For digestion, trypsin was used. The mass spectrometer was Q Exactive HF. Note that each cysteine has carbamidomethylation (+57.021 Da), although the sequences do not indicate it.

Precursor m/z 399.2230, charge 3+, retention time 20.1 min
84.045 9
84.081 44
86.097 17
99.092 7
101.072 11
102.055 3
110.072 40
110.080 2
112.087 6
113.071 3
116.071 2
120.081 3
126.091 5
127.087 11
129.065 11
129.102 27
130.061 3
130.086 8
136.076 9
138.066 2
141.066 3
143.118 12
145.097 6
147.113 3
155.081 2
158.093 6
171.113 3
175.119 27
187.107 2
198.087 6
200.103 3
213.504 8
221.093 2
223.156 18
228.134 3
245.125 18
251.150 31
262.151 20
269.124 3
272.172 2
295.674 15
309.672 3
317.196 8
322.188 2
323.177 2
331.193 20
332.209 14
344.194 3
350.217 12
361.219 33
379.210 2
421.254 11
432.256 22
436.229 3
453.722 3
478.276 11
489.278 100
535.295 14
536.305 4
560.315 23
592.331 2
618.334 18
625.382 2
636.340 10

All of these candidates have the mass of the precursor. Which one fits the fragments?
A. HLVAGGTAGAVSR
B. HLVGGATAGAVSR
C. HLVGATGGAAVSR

Answer: A
For the b and y ions, the match counts are 12 for A, 10 for B and 9 for C.

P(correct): 0.99
Interpreted peaks: y1 = 175.119; y2 = 262.151; y3 = 361.219; y4 = 432.256; y5 = 489.278; y6 = 560.315; b2 = 251.150; b3 = 350.217; b4 = 421.254; b5 = 478.276; b6 = 535.295; b7 = 636.340; y1-NH3 = 158.093; y2-NH3 = 245.125; y3-NH3 = 344.194; b3-H2O = 332.209; b7-H2O = 618.334; b7-H2O²⁺ = 309.672; a2 = 223.156; int(AG-CO) = 101.072; int(AG) = 129.065; int(VA-CO) = 143.118; int(VA) = 171.113; int(VS) = 187.107; int(AGA) = 200.103; int(VAG) = 228.134; L/I immonium = 86.097; H immonium = 110.072; R-NH3 immonium = 112.087